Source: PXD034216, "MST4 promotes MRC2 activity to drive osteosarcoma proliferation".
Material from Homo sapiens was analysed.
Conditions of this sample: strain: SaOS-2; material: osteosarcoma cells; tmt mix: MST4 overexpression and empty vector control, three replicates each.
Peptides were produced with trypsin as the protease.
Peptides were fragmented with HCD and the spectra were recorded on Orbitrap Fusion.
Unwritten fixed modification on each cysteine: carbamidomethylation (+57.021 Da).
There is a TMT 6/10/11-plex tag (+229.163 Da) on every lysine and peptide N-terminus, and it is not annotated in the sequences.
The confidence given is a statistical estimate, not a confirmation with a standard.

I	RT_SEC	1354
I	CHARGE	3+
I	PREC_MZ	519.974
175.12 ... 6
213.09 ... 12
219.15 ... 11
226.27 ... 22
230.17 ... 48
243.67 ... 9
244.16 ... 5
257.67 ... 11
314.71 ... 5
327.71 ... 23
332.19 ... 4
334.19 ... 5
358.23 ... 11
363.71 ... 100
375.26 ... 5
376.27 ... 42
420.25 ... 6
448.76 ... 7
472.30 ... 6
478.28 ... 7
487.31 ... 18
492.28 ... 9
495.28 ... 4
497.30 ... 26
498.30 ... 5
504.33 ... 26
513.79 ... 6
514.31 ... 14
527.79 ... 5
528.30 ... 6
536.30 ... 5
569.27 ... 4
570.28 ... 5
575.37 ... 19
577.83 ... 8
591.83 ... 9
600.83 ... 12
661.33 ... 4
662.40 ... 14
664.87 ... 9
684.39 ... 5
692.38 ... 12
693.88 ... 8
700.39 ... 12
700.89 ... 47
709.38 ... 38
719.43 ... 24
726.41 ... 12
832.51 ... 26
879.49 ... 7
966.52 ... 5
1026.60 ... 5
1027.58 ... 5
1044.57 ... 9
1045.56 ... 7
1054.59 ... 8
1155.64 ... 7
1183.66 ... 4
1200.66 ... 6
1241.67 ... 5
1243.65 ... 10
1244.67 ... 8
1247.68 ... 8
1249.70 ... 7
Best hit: QRPDLGSAQK
Estimated probability: 99%
Other contenders: nothing close
Mods: only the fixed ones | Calculated monoisotopic mass: 1556.9040 Da | Matched intensity: 63% | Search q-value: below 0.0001 | Source protein: DNA replication licensing factor MCM4 (MCM4, P33991) | Protein positions: 114-123 | Protein's organism: Homo sapiens | Precursor neutral mass: 1556.900 Da | Order not fixed by the main ion series: P3-D4
Ion assignments:
376.27  y1 +K
504.33  y2 +Q
575.37  y3 +A
662.40  y4 +S
719.43  y5 +G
832.51  y6 +L
1044.57  y8 +PD
358.23  b1 +Q
257.67  b2^2 +R
726.41  b4 +PD
363.71  b4^2
420.25  b5^2 +L
448.76  b6^2 +G
492.28  b7^2 +S
1054.59  b8 +A
527.79  b8^2
591.83  b9^2 +Q
487.31  y2-17
244.16  y2-17^2
513.79  y8-18^2
1183.66  y9-17
497.30  b2-17
709.38  b4-17
879.49  b6-17
966.52  b7-17
514.31  p-17^3
213.09  PD internal
230.17  tag ion
528.30  b8^2 isotope